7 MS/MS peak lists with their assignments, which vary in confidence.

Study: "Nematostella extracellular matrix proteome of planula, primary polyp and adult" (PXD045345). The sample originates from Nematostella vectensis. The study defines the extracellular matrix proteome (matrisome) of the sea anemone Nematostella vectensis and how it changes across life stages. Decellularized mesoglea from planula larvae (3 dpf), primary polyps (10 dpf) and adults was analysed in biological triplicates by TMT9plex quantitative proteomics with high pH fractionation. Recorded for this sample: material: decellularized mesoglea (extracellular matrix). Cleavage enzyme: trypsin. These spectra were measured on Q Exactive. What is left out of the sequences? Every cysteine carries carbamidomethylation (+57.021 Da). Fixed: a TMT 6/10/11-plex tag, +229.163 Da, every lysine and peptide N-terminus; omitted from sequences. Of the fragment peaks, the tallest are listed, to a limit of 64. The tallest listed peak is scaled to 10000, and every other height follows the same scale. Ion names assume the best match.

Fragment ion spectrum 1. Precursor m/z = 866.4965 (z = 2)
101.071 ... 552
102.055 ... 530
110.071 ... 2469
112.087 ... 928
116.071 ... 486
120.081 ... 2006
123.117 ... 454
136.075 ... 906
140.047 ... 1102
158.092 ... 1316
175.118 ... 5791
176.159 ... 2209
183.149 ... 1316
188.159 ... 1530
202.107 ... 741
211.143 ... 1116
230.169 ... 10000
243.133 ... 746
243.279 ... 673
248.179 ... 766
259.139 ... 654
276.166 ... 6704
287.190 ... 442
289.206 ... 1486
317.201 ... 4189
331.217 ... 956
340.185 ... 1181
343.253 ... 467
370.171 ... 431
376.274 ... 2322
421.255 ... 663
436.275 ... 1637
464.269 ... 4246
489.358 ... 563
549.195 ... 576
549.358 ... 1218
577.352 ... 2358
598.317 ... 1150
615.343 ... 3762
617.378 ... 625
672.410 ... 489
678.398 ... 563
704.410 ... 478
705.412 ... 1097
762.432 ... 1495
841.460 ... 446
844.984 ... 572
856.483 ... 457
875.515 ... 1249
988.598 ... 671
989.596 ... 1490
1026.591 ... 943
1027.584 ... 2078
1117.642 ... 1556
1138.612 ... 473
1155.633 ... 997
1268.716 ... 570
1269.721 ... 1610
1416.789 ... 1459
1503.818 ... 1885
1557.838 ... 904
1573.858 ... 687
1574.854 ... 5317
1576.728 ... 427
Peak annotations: 175.118: y_1 +R | 276.166: y_2 +T | 615.343: y_5 +PLE | 1155.633: y_10 | 1268.716: y_11 +I | 317.201: b_1 +S | 464.269: b_2 +F | 577.352: b_3 +I | 705.412: b_4 +Q | 762.432: b_5 +G | 875.515: b_6 +I | 988.598: b_7 +I | 1117.642: b_8 +Q[+0.9840] | 158.092: y_1-NH3 | 259.139: y_2-NH3 | 598.317: y_5-NH3 | 1138.612: y_10-NH3 | 289.206: a_1 | 436.275: a_2 | 549.358: a_3 | 183.149: int PL-CO | 211.143: int PL | 243.133: int IQ[+0.9840] | 340.185: int IQ[+0.9840]P | 101.071: imm. Q | 102.055: imm. E | 112.087: imm. R-NH3 | 120.081: imm. F | 230.169: whole tag
Proposed peptide: SFIQGIIQ[+0.9840]PLETR
Confidence in the match: 99%
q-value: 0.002
Order taken from the database: P9-E11

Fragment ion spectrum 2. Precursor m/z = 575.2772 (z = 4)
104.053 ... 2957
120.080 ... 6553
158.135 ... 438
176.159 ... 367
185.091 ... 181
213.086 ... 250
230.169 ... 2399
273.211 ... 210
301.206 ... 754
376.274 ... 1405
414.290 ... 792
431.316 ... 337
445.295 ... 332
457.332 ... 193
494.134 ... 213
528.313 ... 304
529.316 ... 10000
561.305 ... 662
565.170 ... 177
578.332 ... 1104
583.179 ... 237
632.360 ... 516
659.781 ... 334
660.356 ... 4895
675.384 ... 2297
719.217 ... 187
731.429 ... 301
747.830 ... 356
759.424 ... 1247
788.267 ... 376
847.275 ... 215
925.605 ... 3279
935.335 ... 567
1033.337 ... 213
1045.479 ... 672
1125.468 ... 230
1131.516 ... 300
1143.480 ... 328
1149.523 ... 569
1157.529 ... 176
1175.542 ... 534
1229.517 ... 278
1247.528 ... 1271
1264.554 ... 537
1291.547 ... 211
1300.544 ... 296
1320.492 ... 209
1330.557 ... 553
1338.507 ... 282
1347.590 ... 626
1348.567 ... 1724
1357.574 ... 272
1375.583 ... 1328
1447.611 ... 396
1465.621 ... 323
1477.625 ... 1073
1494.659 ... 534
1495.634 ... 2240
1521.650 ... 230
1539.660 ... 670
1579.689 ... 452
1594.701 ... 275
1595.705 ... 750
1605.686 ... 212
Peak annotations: 376.274: y_1 +K | 578.332: y_3 +DS | 675.384: y_4 +P | 1539.660: y_11 | 301.206: b_1 +A | 414.290: b_2 +L | 529.316: b_3 +D | 660.356: b_4 +M | 759.424: b_5 +V | 1247.528: b_9 | 1375.583: b_10 +Q | 445.295: y_2-H2O | 561.305: y_3-NH3 | 659.781: y_9-NH3++ | 1521.650: y_11-H2O | 1229.517: b_9-H2O | 1357.574: b_10-H2O | 1605.686: b_12-H2O | 273.211: a_1 | 632.360: a_4 | 731.429: a_5 | 1347.590: a_10 | 185.091: int PD-CO | 213.086: int PD | 104.053: imm. M | 120.080: imm. F | 230.169: whole tag
Proposed peptide: ALDMVFGMDQFTPDSK, carrying a calcium ion in place of two protons (+37.947 Da) at an undetermined site
Confidence in the match: 90%

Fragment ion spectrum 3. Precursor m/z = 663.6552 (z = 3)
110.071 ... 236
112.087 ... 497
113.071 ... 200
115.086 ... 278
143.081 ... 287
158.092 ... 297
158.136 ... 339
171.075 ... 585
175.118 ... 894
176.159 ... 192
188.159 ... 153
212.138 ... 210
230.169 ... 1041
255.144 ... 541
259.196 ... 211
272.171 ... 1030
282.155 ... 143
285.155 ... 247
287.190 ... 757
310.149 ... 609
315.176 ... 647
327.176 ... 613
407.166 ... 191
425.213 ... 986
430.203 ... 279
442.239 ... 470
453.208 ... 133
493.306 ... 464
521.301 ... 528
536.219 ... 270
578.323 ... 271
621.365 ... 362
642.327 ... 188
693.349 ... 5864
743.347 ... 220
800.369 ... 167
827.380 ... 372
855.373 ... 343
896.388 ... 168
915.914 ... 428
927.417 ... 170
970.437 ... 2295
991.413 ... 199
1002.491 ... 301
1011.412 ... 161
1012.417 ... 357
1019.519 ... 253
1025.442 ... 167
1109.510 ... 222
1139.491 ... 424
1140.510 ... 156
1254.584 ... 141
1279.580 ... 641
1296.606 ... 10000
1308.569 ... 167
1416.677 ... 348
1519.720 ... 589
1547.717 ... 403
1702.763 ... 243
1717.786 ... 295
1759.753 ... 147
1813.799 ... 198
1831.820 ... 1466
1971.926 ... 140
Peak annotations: 175.118: y_1 +R | 272.171: y_2 +P | 442.239: y_4 +P[+15.9949]G | 743.347: y_7 +P[+15.9949]GM | 800.369: y_8 +G | 970.437: y_10 +P[+15.9949]G | 1296.606: y_13 +P[+15.9949]GR | 1702.763: y_17 | 287.190: b_1 +G | 521.301: b_3 +PH | 578.323: b_4 +G | 693.349: b_5 +D | 1019.519: b_8 +P[+15.9949]GR | 1416.677: b_13 | 1547.717: b_14 +M | 1717.786: b_16 +P[+15.9949]G | 158.092: y_1-NH3 | 255.144: y_2-NH3 | 425.213: y_4-NH3 | 1109.510: y_11-NH3 | 1279.580: y_13-NH3 | 1002.491: b_8-NH3 | 259.196: a_1 | 493.306: a_3 | 1519.720: a_14 | 143.081: int P[+15.9949]G-CO | 171.075: int P[+15.9949]G | 327.176: int P[+15.9949]GR | 407.166: int PHGD | 110.071: imm. H | 112.087: imm. R-NH3 | 230.169: whole tag
Proposed peptide: GPHGDP[+15.9949]GRP[+15.9949]GGP[+15.9949]GMP[+15.9949]GPR
Confidence in the match: 70%
Also possible: something unlisted (prob. 30%)

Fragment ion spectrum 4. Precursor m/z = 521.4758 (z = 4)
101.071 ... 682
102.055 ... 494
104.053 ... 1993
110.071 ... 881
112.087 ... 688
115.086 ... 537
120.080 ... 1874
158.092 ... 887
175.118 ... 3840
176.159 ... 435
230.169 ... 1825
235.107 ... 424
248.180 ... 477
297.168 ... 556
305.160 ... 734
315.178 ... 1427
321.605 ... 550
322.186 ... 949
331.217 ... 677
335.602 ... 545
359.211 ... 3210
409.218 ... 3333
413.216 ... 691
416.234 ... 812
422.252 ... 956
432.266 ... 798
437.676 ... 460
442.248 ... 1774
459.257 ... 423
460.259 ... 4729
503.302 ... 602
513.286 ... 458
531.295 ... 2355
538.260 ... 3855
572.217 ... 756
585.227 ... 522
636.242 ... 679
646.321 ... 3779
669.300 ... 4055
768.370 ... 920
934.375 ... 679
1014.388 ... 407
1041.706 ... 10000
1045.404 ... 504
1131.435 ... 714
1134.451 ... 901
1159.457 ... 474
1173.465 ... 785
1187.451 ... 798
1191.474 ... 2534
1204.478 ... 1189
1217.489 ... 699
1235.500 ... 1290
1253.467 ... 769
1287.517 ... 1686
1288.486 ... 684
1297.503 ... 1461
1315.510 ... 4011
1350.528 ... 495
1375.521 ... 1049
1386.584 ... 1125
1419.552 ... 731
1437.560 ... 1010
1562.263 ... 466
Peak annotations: 175.118: y_1 +R | 322.186: y_2 +F | 409.218: y_3 +S | 538.260: y_4 +E | 669.300: y_5 +M | 768.370: y_6 +V | 1134.451: y_9 +AE[+37.9469]Q | 1235.500: y_10 +T | 1350.528: y_11 +D | 1437.560: y_12 +S | 359.211: b_1 +E | 460.259: b_2 +T | 531.295: b_3 +A | 646.321: b_4 +D | 1187.451: b_9 | 1315.510: b_10 +Q | 158.092: y_1-NH3 | 305.160: y_2-NH3 | 1045.404: y_8-H2O | 1217.489: y_10-H2O | 1419.552: y_12-H2O | 442.248: b_2-H2O | 513.286: b_3-H2O | 1297.503: b_10-H2O | 331.217: a_1 | 432.266: a_2 | 503.302: a_3 | 1159.457: a_9 | 1287.517: a_10 | 235.107: int SF | 101.071: imm. Q | 102.055: imm. E | 104.053: imm. M | 112.087: imm. R-NH3 | 120.080: imm. F | 230.169: whole tag
Proposed peptide: ETADSDTAEQVMESFR + a calcium ion in place of two protons (+37.947 Da) (site open)
Confidence in the match: 90%

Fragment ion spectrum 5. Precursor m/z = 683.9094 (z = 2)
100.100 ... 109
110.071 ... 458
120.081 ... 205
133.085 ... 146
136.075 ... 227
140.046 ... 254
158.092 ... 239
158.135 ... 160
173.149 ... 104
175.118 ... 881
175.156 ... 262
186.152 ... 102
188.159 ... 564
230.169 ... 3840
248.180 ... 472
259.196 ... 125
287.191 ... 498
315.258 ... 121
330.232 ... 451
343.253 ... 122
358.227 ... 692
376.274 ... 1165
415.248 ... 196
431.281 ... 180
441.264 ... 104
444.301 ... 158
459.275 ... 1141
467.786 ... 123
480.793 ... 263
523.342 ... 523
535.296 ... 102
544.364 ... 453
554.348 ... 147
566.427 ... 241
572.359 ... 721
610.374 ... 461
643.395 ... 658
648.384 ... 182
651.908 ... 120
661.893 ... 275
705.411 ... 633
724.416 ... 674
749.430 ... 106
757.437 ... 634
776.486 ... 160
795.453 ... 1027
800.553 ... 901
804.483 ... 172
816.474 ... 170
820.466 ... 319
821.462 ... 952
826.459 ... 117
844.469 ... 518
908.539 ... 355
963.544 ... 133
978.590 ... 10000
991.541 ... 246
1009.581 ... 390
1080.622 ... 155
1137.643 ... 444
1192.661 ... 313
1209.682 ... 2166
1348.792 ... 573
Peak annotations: 376.274: y_1 +K | 523.342: y_2 +F | 610.374: y_3 +S | 724.416: y_4 +N | 795.453: y_5 +A | 908.539: y_6 +I | 1009.581: y_7 +T | 1080.622: y_8 +A | 287.191: b_1 +G | 358.227: b_2 +A | 459.275: b_3 +T | 572.359: b_4 +I | 643.395: b_5 +A | 757.437: b_6 +N | 844.469: b_7 +S | 991.541: b_8 +F | 441.264: b_3-H2O | 554.348: b_4-H2O | 826.459: b_7-H2O | 259.196: a_1 | 330.232: a_2 | 431.281: a_3 | 544.364: a_4 | 816.474: a_7 | 963.544: a_8 | 120.081: imm. F | 230.169: whole tag
Proposed peptide: GATIANSFK
Confidence in the match: 99%
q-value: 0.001
Order taken from the database: none

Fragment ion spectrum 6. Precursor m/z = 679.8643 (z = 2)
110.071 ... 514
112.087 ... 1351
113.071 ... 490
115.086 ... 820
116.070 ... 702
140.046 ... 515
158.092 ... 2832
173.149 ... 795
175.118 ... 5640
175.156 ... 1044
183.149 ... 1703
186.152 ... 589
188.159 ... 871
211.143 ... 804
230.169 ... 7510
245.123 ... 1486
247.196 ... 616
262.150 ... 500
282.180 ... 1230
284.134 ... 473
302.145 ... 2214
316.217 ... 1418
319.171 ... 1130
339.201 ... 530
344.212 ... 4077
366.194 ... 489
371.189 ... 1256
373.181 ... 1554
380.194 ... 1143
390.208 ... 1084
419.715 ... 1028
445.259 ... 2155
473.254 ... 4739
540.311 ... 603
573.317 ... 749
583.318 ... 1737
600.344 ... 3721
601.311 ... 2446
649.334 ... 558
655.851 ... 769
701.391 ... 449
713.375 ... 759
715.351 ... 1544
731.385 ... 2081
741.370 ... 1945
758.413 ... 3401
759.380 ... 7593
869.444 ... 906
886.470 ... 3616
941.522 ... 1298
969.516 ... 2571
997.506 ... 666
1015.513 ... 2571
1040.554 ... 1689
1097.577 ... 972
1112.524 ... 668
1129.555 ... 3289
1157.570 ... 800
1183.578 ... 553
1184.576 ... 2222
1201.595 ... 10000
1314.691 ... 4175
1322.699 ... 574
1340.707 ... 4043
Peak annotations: 175.118: y_1 +R | 262.150: y_2 +S | 319.171: y_3 +G | 390.208: y_4 +A | 600.344: y_6 +PL | 701.391: y_7 +T | 758.413: y_8 +G | 886.470: y_9 +Q | 1015.513: y_10 +E | 344.212: b_1 +N | 473.254: b_2 +E | 601.311: b_3 +Q | 759.380: b_5 +GT | 969.516: b_7 +PL | 1040.554: b_8 +A | 1097.577: b_9 +G | 158.092: y_1-NH3 | 245.123: y_2-NH3 | 302.145: y_3-NH3 | 373.181: y_4-NH3 | 583.318: y_6-NH3 | 869.444: y_9-NH3 | 997.506: y_10-H2O | 741.370: b_5-H2O | 316.217: a_1 | 445.259: a_2 | 573.317: a_3 | 731.385: a_5 | 941.522: a_7 | 183.149: int PL-CO | 211.143: int PL | 282.180: int PLA | 339.201: int PLAG | 112.087: imm. R-NH3 | 230.169: whole tag
Proposed peptide: NEQGTPLAGSR
Confidence in the match: 99%
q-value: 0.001
Order taken from the database: P6-L7

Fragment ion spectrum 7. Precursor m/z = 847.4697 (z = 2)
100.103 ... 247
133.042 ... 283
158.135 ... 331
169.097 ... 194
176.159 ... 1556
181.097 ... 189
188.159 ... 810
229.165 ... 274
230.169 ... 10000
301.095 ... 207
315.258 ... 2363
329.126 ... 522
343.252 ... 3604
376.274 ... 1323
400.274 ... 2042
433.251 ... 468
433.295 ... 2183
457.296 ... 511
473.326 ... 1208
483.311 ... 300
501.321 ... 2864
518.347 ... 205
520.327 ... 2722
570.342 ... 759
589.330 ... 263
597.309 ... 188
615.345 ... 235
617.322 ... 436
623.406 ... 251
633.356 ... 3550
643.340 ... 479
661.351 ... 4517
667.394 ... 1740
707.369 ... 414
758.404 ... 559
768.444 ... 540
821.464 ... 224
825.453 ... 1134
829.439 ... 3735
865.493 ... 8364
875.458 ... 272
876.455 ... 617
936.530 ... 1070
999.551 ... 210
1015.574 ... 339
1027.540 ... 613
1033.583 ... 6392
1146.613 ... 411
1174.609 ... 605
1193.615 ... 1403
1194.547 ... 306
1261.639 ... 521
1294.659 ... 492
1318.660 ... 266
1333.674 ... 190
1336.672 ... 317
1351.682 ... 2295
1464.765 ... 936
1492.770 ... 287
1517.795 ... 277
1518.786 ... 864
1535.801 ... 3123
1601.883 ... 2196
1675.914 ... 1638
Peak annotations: 376.274: y_1 +K | 433.295: y_2 +G | 520.327: y_3 +S | 667.394: y_4 +F | 768.444: y_5 +T | 865.493: y_6 +P | 433.251: y_6++ | 936.530: y_7 +A | 1033.583: y_8 +P | 1193.615: y_9 +C | 597.309: y_9++ | 1294.659: y_10 +T | 1351.682: y_11 +G | 343.252: b_1 +L | 400.274: b_2 +G | 501.321: b_3 +T | 661.351: b_4 +C | 758.404: b_5 +P | 829.439: b_6 +A | 1027.540: b_8 +PT | 1174.609: b_9 +F | 1261.639: b_10 +S | 1318.660: b_11 +G | 1015.574: y_8-H2O | 1333.674: y_11-H2O | 483.311: b_3-H2O | 643.340: b_4-H2O | 315.258: a_1 | 473.326: a_3 | 633.356: a_4 | 999.551: a_8 | 1146.613: a_9 | 169.097: int PA | 329.126: int CPA | 133.042: imm. C(cam) | 230.169: whole tag
Proposed peptide: LGTCPAPTFSGK
Confidence in the match: 99%
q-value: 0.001
Order taken from the database: none